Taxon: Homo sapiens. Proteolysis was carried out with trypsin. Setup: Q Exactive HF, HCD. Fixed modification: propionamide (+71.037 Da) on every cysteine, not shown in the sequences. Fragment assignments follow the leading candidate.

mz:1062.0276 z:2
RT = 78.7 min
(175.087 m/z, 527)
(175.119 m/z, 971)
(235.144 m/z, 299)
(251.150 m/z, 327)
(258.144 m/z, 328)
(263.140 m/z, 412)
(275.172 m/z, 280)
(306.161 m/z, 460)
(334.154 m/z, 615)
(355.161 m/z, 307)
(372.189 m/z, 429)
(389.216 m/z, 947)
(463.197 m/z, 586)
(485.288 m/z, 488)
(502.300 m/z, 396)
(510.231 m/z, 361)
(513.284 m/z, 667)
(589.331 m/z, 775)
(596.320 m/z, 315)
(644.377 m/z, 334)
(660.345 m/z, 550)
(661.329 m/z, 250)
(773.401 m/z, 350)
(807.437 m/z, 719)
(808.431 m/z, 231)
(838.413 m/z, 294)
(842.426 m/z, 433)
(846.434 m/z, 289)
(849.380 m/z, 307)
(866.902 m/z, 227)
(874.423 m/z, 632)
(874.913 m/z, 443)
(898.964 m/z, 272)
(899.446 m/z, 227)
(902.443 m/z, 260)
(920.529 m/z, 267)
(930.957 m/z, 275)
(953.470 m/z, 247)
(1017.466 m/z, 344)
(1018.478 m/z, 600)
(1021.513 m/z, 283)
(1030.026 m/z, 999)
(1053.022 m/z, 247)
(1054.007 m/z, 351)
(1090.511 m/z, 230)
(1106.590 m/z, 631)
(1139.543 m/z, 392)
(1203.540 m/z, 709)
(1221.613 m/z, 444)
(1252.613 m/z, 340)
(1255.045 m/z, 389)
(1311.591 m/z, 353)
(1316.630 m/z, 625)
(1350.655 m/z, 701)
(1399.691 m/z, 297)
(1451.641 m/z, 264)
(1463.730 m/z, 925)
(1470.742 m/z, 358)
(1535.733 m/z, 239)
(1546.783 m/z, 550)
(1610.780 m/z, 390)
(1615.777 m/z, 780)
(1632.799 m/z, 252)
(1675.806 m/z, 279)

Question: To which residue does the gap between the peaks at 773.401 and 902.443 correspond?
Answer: The interval measures 129.042 and matches glutamate (E), residue mass 129.043.

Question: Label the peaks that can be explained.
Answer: 275.17 [y2]; 389.22 [y3]; 502.30 [y4]; 589.33 [y5]; 807.44 [y7]; 920.53 [y8]; 1106.59 [y10]; 1221.61 [y11]; 1350.66 [y12]; 1463.73 [y13]; 1610.78 [y14]; 874.42 [y15++]; 930.96 [y16++]; 263.14 [b2]; 513.28 [b4]; 773.40 [b6]; 902.44 [b7]; 1017.47 [b8]; 1203.54 [b10]; 1316.63 [b11]; 258.14 [y2-NH3]; 372.19 [y3-NH3]; 1546.78 [y14-CH4SO]; 842.43 [y15-CH4SO++]; 898.96 [y16-CH4SO++]; 596.32 [b5-CH4SO]; 953.47 [b8-CH4SO]; 1139.54 [b10-CH4SO]; 1399.69 [b12-CH4SO]; 235.14 [a2]; 485.29 [a4]; 1030.03 [precursor-CH4SO++]; 1053.02 [precursor-H2O++]; 251.15 [internal LH]

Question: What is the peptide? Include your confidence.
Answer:
  YVLHM[Oxidation]IEDGEIFASINQK - 0.99

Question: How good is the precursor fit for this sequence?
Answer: The theoretical value, m/z 1062.0275, yields a relative error of +0.1 ppm.

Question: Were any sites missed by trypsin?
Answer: No site was missed.

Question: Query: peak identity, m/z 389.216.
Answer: The peak at m/z 389.216 comes from y3, that is, the last 3 residues (NQK), charge 1+.

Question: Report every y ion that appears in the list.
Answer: y2, y3, y4, y5, y7, y8, y10, y11, y12, y13, y14, y15 and y16.